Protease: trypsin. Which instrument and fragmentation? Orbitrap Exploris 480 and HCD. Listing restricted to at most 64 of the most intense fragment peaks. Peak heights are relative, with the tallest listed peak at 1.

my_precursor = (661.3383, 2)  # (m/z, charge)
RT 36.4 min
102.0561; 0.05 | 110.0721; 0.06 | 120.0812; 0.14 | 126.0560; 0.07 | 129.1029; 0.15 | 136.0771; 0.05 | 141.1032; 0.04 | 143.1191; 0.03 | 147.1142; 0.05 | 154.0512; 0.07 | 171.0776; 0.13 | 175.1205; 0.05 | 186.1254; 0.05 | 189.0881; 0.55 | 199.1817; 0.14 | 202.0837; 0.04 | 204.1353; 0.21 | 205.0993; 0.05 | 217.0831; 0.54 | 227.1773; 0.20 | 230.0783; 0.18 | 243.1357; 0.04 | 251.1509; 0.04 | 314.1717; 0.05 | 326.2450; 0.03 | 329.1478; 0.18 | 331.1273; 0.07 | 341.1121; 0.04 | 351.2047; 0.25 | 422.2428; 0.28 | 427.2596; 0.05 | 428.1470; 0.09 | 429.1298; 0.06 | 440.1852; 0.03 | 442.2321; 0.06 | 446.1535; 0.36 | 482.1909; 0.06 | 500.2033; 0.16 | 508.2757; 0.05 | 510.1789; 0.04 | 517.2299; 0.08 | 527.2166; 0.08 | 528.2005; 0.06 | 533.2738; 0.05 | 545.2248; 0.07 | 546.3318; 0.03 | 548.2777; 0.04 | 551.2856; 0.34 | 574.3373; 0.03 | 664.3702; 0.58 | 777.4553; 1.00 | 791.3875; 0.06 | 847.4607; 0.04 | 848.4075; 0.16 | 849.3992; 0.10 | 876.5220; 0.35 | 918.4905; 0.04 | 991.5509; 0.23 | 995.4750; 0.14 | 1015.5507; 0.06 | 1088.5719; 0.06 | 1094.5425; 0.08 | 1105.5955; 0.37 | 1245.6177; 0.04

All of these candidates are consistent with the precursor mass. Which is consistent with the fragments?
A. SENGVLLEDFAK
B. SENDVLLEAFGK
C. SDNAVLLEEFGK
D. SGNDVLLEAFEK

Answer: B, SENDVLLEAFGK. Matches (b and y ions) = 5 for A, 14 for B, 3 for C and 1 for D.

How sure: firm, 99%
What each peak is:
immonium E: 102.0561
immonium F: 120.0812
y1-H2O: 129.1029
y1: 147.1142
y2-H2O: 186.1254
a2: 189.0881
int. ND-CO: 202.0837
y2: 204.1353
int. FG: 205.0993
b2: 217.0831
int. ND: 230.0783
int. LE: 243.1357
int. LEA: 314.1717
int. NDV: 329.1478
b3: 331.1273
y3: 351.2047
y4: 422.2428
int. LLEA: 427.2596
b4-H2O: 428.1470
b4-NH3: 429.1298
int. NDVL: 442.2321
b4: 446.1535
a5: 517.2299
b5-H2O: 527.2166
b5-NH3: 528.2005
y5-H2O: 533.2738
b5: 545.2248
y5: 551.2856
y6: 664.3702
y7: 777.4553
y8: 876.5220
y9: 991.5509
y10-NH3: 1088.5719
y10: 1105.5955
Likely also present: LLVFGGWQSASR, 2+, precursor 660.86. Ions: y1 175.1205, b2 227.1773, b3 326.2450, y5 548.2777, y7 791.3875, y8 848.4075, y9 995.4750, y10 1094.5425